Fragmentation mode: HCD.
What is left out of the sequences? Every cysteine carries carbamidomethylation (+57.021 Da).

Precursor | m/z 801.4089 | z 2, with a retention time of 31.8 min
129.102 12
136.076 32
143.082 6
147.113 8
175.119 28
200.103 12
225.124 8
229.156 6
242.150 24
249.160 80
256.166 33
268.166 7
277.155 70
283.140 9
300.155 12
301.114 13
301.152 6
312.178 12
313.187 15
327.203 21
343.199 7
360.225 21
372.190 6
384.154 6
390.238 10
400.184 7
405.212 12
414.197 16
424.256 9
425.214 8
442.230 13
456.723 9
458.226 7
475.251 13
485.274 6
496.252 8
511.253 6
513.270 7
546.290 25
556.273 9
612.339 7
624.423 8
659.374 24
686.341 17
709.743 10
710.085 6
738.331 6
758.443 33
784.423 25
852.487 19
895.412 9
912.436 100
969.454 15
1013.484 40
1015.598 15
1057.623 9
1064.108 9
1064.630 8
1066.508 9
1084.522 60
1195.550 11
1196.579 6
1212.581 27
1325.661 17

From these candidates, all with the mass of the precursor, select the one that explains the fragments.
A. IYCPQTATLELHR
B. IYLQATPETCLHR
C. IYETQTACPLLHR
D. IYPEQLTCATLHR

B = IYLQATPETCLHR. b and y ions that find a matching peak: 4 for A, 11 for B, 4 for C and 4 for D.

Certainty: 99%
Assignments: 136.076 (Imm-Y), 175.119 (y1), 200.103 (QA internal), 242.150 (LQ internal), 249.160 (a2), 277.155 (b2), 283.140 (QAT-H2O internal), 301.152 (QAT internal), 312.178 (y2), 313.187 (LQA internal), 390.238 (b3), 405.212 (YLQ internal), 456.723 (y7 2+), 686.341 (y5), 895.412 (y7-NH3), 912.436 (y7), 1013.484 (y8), 1066.508 (y9-H2O), 1084.522 (y9), 1195.550 (y10-NH3), 1212.581 (y10), 1325.661 (y11)